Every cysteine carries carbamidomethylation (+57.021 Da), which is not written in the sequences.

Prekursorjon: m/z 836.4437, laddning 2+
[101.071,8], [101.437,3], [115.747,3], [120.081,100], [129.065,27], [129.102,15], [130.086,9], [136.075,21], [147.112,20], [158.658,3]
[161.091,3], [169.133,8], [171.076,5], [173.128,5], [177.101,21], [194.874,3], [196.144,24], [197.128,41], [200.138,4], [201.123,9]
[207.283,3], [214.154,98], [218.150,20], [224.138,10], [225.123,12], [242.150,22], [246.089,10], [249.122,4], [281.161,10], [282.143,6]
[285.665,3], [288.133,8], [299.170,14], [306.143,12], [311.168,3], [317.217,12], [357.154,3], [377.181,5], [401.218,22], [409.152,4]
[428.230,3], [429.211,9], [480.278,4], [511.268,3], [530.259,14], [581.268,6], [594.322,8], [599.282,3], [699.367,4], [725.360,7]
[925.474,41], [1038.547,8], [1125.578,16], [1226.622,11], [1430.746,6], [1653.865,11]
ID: QLGFTSISLMNYVAK
Certainty: 99%
Error: +1.6 ppm; Matched intensity: 73%; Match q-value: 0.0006; Protein: Uncharacterized protein (DASC09_042660, A0AAV5QQE0); Location: 95-109; Neutral mass: 1670.873 Da; Order not shown by the fragments: Q1-L2, S8-L9
Interpreted peaks:
  101.07 a1
  120.08 imm. F
  129.10 y1-H2O
  130.09 y1-NH3
  136.08 imm. Y
  147.11 y1
  200.14 y2-H2O
  201.12 y2-NH3
  214.15 a2
  218.15 y2
  224.14 b2-H2O
  225.12 b2-NH3
  242.15 b2
  246.09 int MN
  249.12 int FT
  281.16 b3-H2O
  282.14 b3-NH3
  288.13 int GFT-H2O
  299.17 b3
  306.14 int GFT
  317.22 y3
  377.18 int NYV
  409.15 int MNY
  428.23 b4-H2O
  429.21 b4-NH3
  480.28 y4
  511.27 y9-NH3++
  530.26 b5-NH3
  594.32 y5
  725.36 y6
  925.47 y8
  1038.55 y9
  1125.58 y10
  1226.62 y11
  1430.75 y13

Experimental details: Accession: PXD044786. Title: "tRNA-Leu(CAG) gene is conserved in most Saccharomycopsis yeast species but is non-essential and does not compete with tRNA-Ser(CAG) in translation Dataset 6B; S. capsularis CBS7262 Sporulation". Sampled organism(s): Saccharomycopsis capsularis. Sample conditions: strain: CBS7262; material: cells; treatment: sporulation conditions; medium: YM agar; time: 24 days at 25°C. Enzymatic digestion was performed using trypsin. Spectra from Q Exactive. The software merged each recognised isotope cluster into one peak at charge 1.